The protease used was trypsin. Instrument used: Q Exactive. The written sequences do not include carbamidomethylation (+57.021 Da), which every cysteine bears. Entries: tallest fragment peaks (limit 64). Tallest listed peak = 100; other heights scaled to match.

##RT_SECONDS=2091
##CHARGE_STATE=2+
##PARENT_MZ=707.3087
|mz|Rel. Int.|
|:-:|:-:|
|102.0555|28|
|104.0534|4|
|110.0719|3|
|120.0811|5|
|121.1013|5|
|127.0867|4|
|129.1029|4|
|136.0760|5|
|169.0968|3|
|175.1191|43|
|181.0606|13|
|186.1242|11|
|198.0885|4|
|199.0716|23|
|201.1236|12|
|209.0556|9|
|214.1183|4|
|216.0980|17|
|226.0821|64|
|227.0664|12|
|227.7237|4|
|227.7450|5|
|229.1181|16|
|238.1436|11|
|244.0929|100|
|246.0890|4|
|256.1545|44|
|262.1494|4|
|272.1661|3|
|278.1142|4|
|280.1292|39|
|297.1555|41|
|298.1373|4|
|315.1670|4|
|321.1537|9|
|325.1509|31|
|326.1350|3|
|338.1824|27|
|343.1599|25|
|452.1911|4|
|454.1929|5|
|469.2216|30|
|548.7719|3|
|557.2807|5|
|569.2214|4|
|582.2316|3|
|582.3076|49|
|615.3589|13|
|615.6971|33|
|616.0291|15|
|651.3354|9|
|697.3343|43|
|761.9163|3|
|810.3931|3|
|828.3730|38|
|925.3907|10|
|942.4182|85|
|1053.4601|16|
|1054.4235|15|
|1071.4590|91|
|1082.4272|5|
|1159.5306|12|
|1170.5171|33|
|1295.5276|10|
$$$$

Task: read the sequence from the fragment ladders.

Precursor neutral mass is 1412.603 Da (m/z 707.3087, charge state 2+).

Reading from the C-terminal end, the y series starts at water plus a proton (19.018):
y1 175.1191: +156.1013 = R
y2 338.1824: +163.0633 = Y
y3 469.2216: +131.0392 = M
y4 582.3076: +113.0860 = L/I
y5 697.3343: +115.0267 = D
y6 828.3730: +131.0387 = M
y7 942.4182: +114.0452 = N
y8 1071.4590: +129.0408 = E
The last y ion falls 342.15 short of MH+, which corresponds to an open gap

For the b series, read from the N-terminus and start from a proton (1.007):
b2 244.0929: +243.0856 = a gap that could be D + Q, or E + N, or G + W
b3 343.1599: +99.0670 = V

So far the sequence reads [243.0856 Da]VENMDLMYR, with masses in place of the unread parts. L = Leu or Ile.

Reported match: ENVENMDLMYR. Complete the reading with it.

EN accounts for the 243.0856 gap (calc. 243.086).
Total: 1412.606 Da calculated, 1412.603 Da from the precursor.

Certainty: secure, 99%
Marked peaks:
102.06,a1
104.05,M immonium
136.08,Y immonium
175.12,y1
186.12,NV-CO internal
201.12,VE-CO internal
214.12,NV internal
216.10,a2
226.08,b2-H2O
227.07,b2-NH3
229.12,VE internal
244.09,b2
246.09,NM internal
315.17,a3
321.15,y2-NH3
325.15,b3-H2O
326.14,b3-NH3
338.18,y2
343.16,b3
454.19,b4-H2O
469.22,y3
569.22,b5-NH3
582.31,y4
697.33,y5
828.37,y6
925.39,y7-NH3
942.42,y7
1071.46,y8